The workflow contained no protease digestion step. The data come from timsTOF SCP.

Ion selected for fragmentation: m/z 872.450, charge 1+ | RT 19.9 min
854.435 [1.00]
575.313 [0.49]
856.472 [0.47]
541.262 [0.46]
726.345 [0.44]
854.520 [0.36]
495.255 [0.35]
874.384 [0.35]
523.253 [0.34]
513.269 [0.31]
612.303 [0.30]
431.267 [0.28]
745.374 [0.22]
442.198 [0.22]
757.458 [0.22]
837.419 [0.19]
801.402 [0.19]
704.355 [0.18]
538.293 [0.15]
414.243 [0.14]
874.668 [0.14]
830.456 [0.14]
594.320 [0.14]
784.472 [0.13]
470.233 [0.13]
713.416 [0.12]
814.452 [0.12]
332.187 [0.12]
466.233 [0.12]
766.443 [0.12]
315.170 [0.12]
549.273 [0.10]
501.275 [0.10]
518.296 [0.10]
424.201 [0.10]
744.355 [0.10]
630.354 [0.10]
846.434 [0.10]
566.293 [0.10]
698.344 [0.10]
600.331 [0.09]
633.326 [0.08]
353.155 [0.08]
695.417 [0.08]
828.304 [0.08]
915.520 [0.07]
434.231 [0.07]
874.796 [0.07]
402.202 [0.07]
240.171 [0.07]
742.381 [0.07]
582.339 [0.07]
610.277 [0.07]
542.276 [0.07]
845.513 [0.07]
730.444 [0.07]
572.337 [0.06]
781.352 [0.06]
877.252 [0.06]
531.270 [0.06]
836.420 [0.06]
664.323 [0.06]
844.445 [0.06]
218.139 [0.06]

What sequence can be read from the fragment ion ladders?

The precursor sits at m/z 872.450 with charge 1+, so the neutral mass is 871.443 Da.

For the y series, read from the C-terminus and start from water plus a proton (19.018):
y ion 332.187: +313.169 = an unread stretch
y ion 431.267: +99.080 = V
y ion 518.296: +87.029 = S
y ion 575.313: +57.017 = G
y ion 704.355: +129.042 = E
y ion 801.402: +97.047 = P
Remainder from the last y ion to MH+: 71.05 = A

Here is the b series, read from the N-terminus and starting from a proton (1.007):
b ion 442.198: +441.191 = an unread stretch
b ion 541.262: +99.064 = V
b ion 612.303: +71.041 = A
b ion 726.345: +114.042 = N
From the end of the b ladder to the whole peptide (MH+, less water): 128.09 = K

APEGSVANK matches; calculated mass 871.440 Da.

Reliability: near certain, 99%
Annotated peaks: [(854.435, "prec-18"), (575.313, "y6"), (541.262, "b6"), (726.345, "b8"), (523.253, "b6-18"), (513.269, "a6"), (612.303, "b7"), (431.267, "y4"), (442.198, "b5"), (801.402, "y8"), (704.355, "y7"), (414.243, "y4-17"), (470.233, "internal PEGSV"), (332.187, "y3"), (315.170, "internal GSVA"), (501.275, "y5-17"), (518.296, "y5"), (698.344, "a8")]